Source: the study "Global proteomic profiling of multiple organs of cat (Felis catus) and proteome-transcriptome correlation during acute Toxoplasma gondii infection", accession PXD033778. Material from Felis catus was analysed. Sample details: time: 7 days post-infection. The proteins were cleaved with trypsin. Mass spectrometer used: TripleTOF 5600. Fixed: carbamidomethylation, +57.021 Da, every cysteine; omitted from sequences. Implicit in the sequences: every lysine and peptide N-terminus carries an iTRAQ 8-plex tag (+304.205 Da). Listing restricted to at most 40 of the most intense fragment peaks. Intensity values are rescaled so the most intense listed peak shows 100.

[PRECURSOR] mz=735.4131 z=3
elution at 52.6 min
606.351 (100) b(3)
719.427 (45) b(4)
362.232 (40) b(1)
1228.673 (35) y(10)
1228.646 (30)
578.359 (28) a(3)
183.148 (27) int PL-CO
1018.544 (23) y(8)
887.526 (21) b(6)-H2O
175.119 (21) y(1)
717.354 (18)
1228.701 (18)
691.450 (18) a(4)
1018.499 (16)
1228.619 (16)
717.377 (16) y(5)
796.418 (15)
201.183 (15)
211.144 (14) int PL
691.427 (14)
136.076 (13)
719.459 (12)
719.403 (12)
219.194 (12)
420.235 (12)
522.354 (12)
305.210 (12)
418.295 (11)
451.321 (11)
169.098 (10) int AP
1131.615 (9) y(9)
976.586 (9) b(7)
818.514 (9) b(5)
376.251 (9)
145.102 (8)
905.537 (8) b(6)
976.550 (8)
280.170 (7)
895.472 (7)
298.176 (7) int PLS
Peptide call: GPFLVSAPLSTIINWER, probability 0.99
Modified residues: only the fixed ones; Chemical formula: C96[13C]7H162N25[15N]O27; Calculated monoisotopic mass: 2203.2308 Da; Bonds covered: 10 of 16; Residues whose order the peaks leave open: P2-F3, S10-I12, I13-E16